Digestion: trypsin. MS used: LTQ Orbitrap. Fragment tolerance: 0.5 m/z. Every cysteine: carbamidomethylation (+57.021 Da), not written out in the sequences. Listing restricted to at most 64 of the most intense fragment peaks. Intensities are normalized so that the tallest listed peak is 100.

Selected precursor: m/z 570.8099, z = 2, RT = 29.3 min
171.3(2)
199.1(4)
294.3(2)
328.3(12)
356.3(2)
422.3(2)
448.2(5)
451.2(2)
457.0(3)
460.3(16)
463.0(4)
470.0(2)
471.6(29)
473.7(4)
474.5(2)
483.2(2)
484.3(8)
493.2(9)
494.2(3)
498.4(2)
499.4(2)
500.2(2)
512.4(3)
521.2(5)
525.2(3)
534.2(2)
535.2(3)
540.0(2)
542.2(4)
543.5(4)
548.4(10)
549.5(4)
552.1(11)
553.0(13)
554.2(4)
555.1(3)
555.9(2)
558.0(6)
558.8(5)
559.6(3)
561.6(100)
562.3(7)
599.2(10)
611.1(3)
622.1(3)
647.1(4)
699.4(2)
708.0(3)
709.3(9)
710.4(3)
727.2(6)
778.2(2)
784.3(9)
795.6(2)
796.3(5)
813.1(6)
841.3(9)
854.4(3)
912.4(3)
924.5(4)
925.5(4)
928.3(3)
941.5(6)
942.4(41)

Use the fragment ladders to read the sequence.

A neutral mass of 1139.605 Da follows from the precursor at m/z 570.8099 with charge 2+.

y series from the C-terminal end, starting value H2O + H+ (19.018):
y? 328.3: +309.3 = a gap (residues unknown)
y? 484.3: +156.0 = a gap consistent with R, or G + V
y? 599.2: +114.9 = D
y? 727.2: +128.0 = K/Q
y? 841.3: +114.1 = N
y? 942.4: +101.1 = T
Step from the last y ion to MH+: 198.2 = a gap consistent with P + T, or V + V

Start at 1.007 (a proton) and follow the b series from the N-terminus:
b2 199.1: +198.1 = a gap consistent with P + T, or V + V
b? 542.2: +343.1 = a gap (residues unknown)

What the steps support is {198.1}TN(K/Q)D{156.0}{309.3}; they leave the rest open.

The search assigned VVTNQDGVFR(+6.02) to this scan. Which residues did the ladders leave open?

198.1: VV, 198.137 by calculation
156.0: GV, 156.090 by calculation
309.3: FR(+6.02), 309.190 by calculation
Whole peptide: calculated 1139.603 Da, measured 1139.605.

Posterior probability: 99%
Annotated peaks: b2 199.1; y2 328.3; y8(2+) 471.6; y4 484.3; b5-NH3 525.2; b5 542.2; precursor-H2O(2+) 561.6; y5 599.2; y6-H2O 709.3; y6 727.2; b8-NH3 796.3; y7 841.3; y8 942.4